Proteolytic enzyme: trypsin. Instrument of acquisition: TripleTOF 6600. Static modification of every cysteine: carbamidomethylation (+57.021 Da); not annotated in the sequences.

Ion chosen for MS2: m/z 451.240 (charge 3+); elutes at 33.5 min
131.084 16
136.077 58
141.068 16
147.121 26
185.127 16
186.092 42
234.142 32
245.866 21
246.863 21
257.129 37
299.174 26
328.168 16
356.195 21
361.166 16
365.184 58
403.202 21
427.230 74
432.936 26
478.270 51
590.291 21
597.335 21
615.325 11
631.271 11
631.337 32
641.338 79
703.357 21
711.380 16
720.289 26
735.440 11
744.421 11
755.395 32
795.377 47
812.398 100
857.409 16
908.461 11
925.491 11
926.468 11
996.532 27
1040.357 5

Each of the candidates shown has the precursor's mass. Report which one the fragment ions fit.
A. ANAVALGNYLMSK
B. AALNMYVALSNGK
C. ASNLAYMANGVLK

A. Matching b and y ions: 12 for A, 0 for B and 0 for C.

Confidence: 0.99
Ions assigned: 136.077 [imm(Y)], 185.127 [internal AL], 234.142 [y2], 257.129 [b3], 356.195 [b4], 365.184 [y3], 427.230 [b5], 478.270 [y4], 597.335 [b7], 641.338 [y5], 711.380 [b8], 795.377 [y7-NH3], 812.398 [y7], 857.409 [b9-NH3], 908.461 [y8-NH3], 925.491 [y8], 996.532 [y9]